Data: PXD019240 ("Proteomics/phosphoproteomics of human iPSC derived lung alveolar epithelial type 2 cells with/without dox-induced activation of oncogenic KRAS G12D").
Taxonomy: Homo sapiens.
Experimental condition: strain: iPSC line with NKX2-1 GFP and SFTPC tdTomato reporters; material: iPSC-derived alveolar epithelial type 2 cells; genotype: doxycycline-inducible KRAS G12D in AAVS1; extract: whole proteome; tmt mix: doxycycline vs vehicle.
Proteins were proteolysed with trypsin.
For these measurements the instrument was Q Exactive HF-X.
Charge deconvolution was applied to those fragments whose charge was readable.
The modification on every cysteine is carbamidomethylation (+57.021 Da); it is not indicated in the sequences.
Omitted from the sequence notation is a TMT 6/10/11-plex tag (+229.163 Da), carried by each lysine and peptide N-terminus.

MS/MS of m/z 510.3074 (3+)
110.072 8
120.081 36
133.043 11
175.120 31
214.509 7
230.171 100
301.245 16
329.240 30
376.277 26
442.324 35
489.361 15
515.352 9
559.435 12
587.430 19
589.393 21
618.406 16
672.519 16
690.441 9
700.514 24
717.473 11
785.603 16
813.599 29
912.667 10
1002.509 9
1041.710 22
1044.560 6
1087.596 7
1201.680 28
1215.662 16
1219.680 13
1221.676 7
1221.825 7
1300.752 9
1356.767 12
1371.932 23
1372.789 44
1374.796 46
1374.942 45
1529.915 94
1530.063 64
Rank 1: VLFTCFKR
Probability: 0.98
Close rivals: nothing close
PTMs: only the fixed ones
Theoretical neutral mass: 1527.9001 Da
Share of listed intensity explained: 32%
Bonds covered: 5 of 7
Identified fragments: imm F at 120.08, imm C(cam) at 133.04, y(1) at 175.12, whole tag at 230.17, a(1) at 301.25, b(1) at 329.24, b(2) at 442.32, y(2)-17 at 515.35, b(3) at 589.39, b(4) at 690.44, y(6) at 1087.60